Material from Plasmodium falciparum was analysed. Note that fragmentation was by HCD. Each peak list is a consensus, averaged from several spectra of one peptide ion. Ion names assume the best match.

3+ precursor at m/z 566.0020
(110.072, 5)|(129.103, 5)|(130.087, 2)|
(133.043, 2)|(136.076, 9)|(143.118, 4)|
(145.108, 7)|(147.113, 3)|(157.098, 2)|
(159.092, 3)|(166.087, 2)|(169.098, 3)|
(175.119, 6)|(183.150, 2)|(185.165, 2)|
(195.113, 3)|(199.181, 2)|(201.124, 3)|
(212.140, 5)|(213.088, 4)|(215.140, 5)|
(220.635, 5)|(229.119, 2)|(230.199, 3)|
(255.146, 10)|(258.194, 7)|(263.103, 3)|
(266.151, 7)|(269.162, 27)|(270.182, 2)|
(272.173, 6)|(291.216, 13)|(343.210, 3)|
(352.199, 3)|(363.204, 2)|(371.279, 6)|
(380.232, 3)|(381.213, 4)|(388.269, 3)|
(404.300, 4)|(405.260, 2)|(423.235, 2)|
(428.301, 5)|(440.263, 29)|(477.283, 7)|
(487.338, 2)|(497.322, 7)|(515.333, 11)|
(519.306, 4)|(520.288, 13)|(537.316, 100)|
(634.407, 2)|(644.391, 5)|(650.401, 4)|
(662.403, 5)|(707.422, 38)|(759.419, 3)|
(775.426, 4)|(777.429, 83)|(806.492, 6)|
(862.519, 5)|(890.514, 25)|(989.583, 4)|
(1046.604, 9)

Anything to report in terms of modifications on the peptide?
The answer is yes: an iTRAQ 4-plex tag on the N-terminus.

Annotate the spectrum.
{"y1": 175.119, "y2": 272.173, "y3": 343.210, "y4": 440.263, "y4^2": 220.635, "y5": 537.316, "y5^2": 269.162, "y6": 650.401, "y7": 707.422, "y8": 806.492, "b1": 258.194, "b2": 371.279, "b3": 428.301, "b4": 515.333, "b5": 662.403, "b6": 777.429, "b7": 890.514, "b8": 989.583, "b9": 1046.604, "y2-17": 255.146, "y4-17": 423.235, "y5-17": 520.288, "b4-18": 497.322, "b5-18": 644.391, "b6-18": 759.419, "a1": 230.199, "a4": 487.338, "a5": 634.407, "a7": 862.519, "int. VG-28": 129.103, "int. VG": 157.098, "int. PA": 169.098, "int. PP": 195.113, "int. DL-28": 201.124, "int. DL": 229.119, "int. FD": 263.103, "int. PPA": 266.151, "int. LVG": 270.182, "int. PPAP": 363.204, "intact tag": 145.108}

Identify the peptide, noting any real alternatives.
(itraq4)-LLGSFDLVGIPPAPR [99%]

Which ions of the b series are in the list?
b1, b2, b3, b4, b5, b6, b7, b8 and b9.